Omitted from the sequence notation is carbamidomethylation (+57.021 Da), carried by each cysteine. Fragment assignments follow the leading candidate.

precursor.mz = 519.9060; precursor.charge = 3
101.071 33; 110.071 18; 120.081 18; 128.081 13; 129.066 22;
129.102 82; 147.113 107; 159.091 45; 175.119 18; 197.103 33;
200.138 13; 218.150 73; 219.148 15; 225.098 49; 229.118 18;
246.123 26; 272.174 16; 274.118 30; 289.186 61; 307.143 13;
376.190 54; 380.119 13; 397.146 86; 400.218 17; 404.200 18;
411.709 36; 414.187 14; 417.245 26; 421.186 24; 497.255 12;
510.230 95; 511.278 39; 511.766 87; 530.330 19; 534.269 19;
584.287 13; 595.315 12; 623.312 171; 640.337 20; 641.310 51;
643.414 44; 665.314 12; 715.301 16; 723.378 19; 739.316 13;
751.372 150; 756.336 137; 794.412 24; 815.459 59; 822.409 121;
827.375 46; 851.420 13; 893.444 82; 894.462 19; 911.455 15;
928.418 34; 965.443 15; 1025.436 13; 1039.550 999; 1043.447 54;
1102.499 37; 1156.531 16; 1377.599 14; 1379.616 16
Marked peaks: 175.119 = y1 +R, 497.255 = y4 +ANH, 584.287 = y5 +S, 641.310 = y6 +G, 756.336 = y7 +D, 827.375 = y8 +A, 414.187 = y8(2+), 928.418 = y9 +T, 1043.447 = y10 +D, 1156.531 = y11 +I, 129.066 = b2 +GA, 739.316 = y7-NH3, 1025.436 = y10-H2O, 101.071 = a2, 110.071 = Imm-H, 159.091 = Imm-W
Sequence: GASWIDTADGSANHR (confidence 0.99)
Precursor mass error: -0.4 ppm | Observed mass: 1556.696 Da

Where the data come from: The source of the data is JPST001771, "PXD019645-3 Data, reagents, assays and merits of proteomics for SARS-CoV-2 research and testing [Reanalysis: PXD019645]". The proteins underwent trypsin digestion. Note that the instrument was Orbitrap Fusion Lumos.